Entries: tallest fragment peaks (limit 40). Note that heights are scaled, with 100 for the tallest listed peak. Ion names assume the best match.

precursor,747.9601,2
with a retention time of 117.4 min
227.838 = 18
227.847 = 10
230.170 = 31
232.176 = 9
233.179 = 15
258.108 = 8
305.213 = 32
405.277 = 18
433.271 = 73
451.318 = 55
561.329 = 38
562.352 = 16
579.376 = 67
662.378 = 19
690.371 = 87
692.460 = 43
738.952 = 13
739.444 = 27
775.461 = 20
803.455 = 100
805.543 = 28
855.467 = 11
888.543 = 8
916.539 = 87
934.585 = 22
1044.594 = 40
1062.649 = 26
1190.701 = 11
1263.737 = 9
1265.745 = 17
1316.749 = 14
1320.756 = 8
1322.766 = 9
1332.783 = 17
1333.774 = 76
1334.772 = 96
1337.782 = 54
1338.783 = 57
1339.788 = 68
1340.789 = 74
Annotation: 451.318 = y1 +K[+304.2071], 579.376 = y2 +Q, 692.460 = y3 +I, 805.543 = y4 +L, 934.585 = y5 +E, 1062.649 = y6 +Q, 433.271 = b1 +[+304.2071]-Q, 561.329 = b2 +Q, 690.371 = b3 +E, 803.455 = b4 +L, 916.539 = b5 +I, 1044.594 = b6 +Q, 562.352 = y2-17, 405.277 = a1, 662.378 = a3, 775.461 = a4, 888.543 = a5, 738.952 = precursor-18^2, 739.444 = precursor-17^2, 258.108 = int(QE), 305.213 = cleaved tag
Plausible peptides:
1. [+304.2071]-QQELIQK[+304.2071] (99%)
Intensity explained: 58%; Backbone bonds with an ion: 6 of 6; Organism: Homo sapiens; Residues the ladder does not order: none

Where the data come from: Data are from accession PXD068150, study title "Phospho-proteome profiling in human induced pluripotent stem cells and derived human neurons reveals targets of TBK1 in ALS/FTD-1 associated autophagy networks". Organism: Homo sapiens. The sample: method: TMTpro 18-plex, Orbitrap HCD MS2. For digestion, trypsin was used. How were the ions fragmented? By HCD.